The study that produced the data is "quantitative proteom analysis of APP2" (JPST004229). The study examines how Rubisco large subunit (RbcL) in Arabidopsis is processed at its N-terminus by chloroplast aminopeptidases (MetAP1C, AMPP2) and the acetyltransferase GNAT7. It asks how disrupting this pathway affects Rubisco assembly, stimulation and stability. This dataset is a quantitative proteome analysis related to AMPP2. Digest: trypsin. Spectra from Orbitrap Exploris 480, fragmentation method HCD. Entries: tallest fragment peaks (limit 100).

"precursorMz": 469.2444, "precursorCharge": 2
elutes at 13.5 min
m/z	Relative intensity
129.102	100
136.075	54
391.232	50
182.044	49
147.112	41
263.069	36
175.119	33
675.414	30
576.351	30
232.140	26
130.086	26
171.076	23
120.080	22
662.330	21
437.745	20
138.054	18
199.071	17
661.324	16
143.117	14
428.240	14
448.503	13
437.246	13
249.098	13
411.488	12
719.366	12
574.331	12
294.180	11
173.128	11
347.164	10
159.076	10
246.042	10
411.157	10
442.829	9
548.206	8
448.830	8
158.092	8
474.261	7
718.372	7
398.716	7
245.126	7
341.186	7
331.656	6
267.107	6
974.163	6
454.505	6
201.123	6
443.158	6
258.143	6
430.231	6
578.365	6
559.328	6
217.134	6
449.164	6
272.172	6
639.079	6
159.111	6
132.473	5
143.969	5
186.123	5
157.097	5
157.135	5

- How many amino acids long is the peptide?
  Its length is 8 residues.

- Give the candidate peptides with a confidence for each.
  DM(ox)VGKPFK, 0.99

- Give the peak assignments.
  120.080	imm F
129.102	y1-H2O
130.086	y1-NH3
147.112	y1
199.071	b2-CH4SO
263.069	b2
294.180	y2
391.232	y3
437.246	precursor-CH4SO^2
559.328	y5-NH3
576.351	y5
675.414	y6